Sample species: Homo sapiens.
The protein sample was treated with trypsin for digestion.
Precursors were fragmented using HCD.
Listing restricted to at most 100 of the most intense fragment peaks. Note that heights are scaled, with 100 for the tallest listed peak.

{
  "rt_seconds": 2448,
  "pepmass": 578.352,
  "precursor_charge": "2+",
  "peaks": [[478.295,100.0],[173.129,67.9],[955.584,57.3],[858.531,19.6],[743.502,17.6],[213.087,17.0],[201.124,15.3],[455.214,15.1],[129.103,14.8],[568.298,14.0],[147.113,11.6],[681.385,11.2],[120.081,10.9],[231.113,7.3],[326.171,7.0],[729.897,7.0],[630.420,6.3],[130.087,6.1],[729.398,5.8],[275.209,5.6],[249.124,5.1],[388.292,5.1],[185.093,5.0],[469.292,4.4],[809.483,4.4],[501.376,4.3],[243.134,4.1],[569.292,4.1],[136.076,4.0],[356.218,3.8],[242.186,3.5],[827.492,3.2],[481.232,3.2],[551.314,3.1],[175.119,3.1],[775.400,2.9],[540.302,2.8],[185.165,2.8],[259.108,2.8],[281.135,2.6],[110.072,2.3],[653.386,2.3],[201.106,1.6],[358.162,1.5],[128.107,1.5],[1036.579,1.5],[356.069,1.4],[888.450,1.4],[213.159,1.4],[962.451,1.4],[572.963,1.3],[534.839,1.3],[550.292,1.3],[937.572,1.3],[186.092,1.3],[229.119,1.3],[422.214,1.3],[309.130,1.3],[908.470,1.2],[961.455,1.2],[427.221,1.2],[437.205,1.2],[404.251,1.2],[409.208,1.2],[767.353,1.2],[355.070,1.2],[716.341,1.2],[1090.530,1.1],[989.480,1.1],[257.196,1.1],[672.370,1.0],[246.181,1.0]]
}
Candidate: SLPDLEILKK - very strong
PTMs: none | Calculated monoisotopic mass: 1154.6911 Da | Backbone bonds with an ion: 9 of 9 | From protein: F-box only protein 4 (FBXO4, Q9UKT5) | Protein positions: 117-126 | Taxon: Homo sapiens | Residues the ladder does not order: none
Peaks accounted for:
y1-H2O+: 129.10
y1-NH3+: 130.09
y1+: 147.11
a2+: 173.13
int PD-CO: 185.09
b2+: 201.12
int PD: 213.09
int DL: 229.12
int LK: 242.19
int LE: 243.13
y2-H2O+: 257.20
y2+: 275.21
int LPD: 326.17
int LEI: 356.22
int DLE: 358.16
y3+: 388.29
int PDLE: 455.21
y8-H2O++: 469.29
y8++: 478.30
y4+: 501.38
y9++: 534.84
int PDLEI: 568.30
y5+: 630.42
int PDLEIL: 681.39
y6+: 743.50
y7+: 858.53
y8-H2O+: 937.57
y8+: 955.58